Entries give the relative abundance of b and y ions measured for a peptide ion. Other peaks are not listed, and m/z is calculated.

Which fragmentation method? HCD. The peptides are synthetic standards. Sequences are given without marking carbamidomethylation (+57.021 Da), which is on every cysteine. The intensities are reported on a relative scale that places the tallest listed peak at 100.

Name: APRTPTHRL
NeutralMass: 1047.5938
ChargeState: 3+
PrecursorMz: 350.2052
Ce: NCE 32
mz_array: [163.103,169.097,213.135,213.627,262.153,263.658,288.203,325.198,362.709,425.262,426.246,440.759,459.257,489.286,526.310,623.362,724.410]
intensity_array: [1,2,21,5,3,2,19,13,2,87,38,14,3,100,39,23,17]
label: ["b3++","b2+","y3++","b4++","b5++","y4++","y2+","b3+","y6++","y3+","b4+","y7++","b8++","y8++","y4+","y5+","y6+"]

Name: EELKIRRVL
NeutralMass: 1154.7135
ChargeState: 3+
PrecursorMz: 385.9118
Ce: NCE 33
mz_array: [132.102,231.170,259.092,272.190,328.732,387.271,392.779,449.321,463.283,512.817,513.843]
intensity_array: [3,1,1,13,24,3,100,74,7,7,26]
label: ["y1+","y2+","b2+","y4++","y5++","y3+","y6++","y7++","b7++","b8++","y8++"]

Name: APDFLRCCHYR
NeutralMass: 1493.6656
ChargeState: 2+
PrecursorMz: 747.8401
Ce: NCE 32
mz_array: [169.097,175.119,284.124,338.182,475.241,532.747,579.253,606.282,635.272,660.784,663.795,700.378,712.322,795.302,1020.439,1157.498,1320.561]
intensity_array: [4,31,9,8,5,4,8,100,5,3,19,3,6,13,4,4,10]
label: ["b2+","y1+","b3+","y2+","y3+","y7++","b9++","y8++","y4+","b10++","y9++","b6+","y10++","y5+","b8+","b9+","b10+"]

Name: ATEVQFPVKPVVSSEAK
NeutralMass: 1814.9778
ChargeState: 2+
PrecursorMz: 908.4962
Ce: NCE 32
mz_array: [147.113,173.092,218.150,302.135,347.193,401.203,434.225,472.774,521.257,529.262,570.835,620.325,644.369,676.330,708.398,719.393,757.932,773.383,816.446,822.454,872.451,872.978,944.541,1043.609,1140.662,1196.667,1287.731,1295.736,1415.789,1514.858,1598.842,1669.880]
intensity_array: [11,12,26,50,3,35,7,2,17,18,11,9,15,13,5,2,12,1,62,5,2,2,16,6,100,2,31,2,8,2,3,1]
label: ["y1+","b2+","y2+","b3+","y3+","b4+","y4+","y9++","y5+","b5+","y11++","y6+","y12++","b6+","y13++","y7+","y14++","b7+","y8+","y15++","b8+","y16++","y9+","y10+","y11+","b11+","y12+","b12+","y13+","y14+","b15+","b16+"]

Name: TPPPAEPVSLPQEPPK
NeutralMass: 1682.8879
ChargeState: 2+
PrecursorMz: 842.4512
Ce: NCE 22
mz_array: [199.108,296.160,341.218,464.250,593.293,695.372,743.401,791.927,989.530,1091.609,1343.684,1388.742,1485.795]
intensity_array: [12,4,12,1,8,4,100,20,2,9,3,4,12]
label: ["b2+","b3+","y3+","b5+","b6+","y6+","y14++","y15++","b10+","y10+","b13+","y13+","y14+"]

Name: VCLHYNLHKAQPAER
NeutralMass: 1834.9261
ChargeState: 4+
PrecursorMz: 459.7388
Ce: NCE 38
mz_array: [175.119,236.629,260.106,304.162,373.190,375.199,400.225,468.754,472.251,488.588,510.249,519.253,579.627,600.310,663.849,671.347,732.379,787.356,799.442,900.440,936.501,1049.585,1163.628,1326.691]
intensity_array: [49,9,12,10,1,18,12,19,96,11,6,2,3,26,20,100,11,3,48,3,15,4,6,2]
label: ["y1+","y4++","b2+","y2+","b3+","y3+","y7++","y8++","y4+","y12+++","b4+","b8++","y14+++","y5+","y11++","y6+","y12++","b6+","y7+","b7+","y8+","y9+","y10+","y11+"]

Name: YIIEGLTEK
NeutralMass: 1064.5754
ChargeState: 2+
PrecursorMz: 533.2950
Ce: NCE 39
mz_array: [147.113,276.155,277.155,377.203,490.287,547.309,676.351,789.435,790.435,902.519]
intensity_array: [46,32,50,100,15,73,48,85,23,6]
label: ["y1+","y2+","b2+","y3+","y4+","y5+","y6+","y7+","b7+","y8+"]

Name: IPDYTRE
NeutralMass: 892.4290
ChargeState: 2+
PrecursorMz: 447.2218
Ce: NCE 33
mz_array: [211.144,304.162,390.680,405.209,568.273,683.299,780.352]
intensity_array: [3,3,92,9,61,100,74]
label: ["b2+","y2+","y6++","y3+","y4+","y5+","y6+"]

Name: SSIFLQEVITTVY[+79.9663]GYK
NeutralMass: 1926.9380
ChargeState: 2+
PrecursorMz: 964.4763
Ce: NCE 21
mz_array: [147.113,288.155,367.198,435.224,548.308,610.227,676.366,709.296,747.368,805.409,810.343,820.902,877.444,904.477,911.391,1017.562,1024.475,1118.609,1123.543,1252.586,1380.645,1493.729]
intensity_array: [7,15,23,30,37,37,22,19,6,33,39,24,5,33,100,29,98,12,58,57,31,26]
label: ["y1+","b3+","y3+","b4+","b5+","y4+","b6+","y5+","y12++","b7+","y6+","y13++","y14++","b8+","y7+","b9+","y8+","b10+","y9+","y10+","y11+","y12+"]